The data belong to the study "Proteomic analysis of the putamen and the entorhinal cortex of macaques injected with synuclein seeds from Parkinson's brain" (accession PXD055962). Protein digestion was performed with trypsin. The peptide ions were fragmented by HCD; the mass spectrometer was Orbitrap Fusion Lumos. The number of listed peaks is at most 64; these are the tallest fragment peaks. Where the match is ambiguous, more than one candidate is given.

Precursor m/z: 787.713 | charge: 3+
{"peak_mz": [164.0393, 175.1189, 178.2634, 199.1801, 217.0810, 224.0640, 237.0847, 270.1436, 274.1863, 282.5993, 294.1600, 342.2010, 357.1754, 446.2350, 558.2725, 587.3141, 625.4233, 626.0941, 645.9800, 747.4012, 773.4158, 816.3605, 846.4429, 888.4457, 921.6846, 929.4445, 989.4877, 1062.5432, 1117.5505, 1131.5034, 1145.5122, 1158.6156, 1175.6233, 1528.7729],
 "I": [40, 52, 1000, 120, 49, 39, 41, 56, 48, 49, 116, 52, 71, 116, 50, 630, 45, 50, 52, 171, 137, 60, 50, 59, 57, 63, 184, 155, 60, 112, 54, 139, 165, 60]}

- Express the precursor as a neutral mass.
  2360.117 Da = 3 × (m/z − 1.00728).

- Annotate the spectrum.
  175.12 = y1, 274.19 = y2, 587.31 = y5, 294.16 = y5++, 773.42 = y7, 888.45 = y8, 989.49 = y9, 1117.55 = y10, 342.20 = b3, 816.36 = b7, 929.44 = b8, 1131.50 = b10, 199.18 = a2, 217.08 = int. DT, 357.18 = int. DIQ

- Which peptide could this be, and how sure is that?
  1. LLDTEDELSDIQTDSVPSEVR	very high

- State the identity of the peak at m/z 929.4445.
  It is b8 at m/z 929.4445: the first 8 residues (LLDTEDEL), charge 1+.

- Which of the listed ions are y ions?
  y1, y2, y5, y7, y8, y9 and y10.

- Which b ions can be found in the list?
  b3, b7, b8 and b10.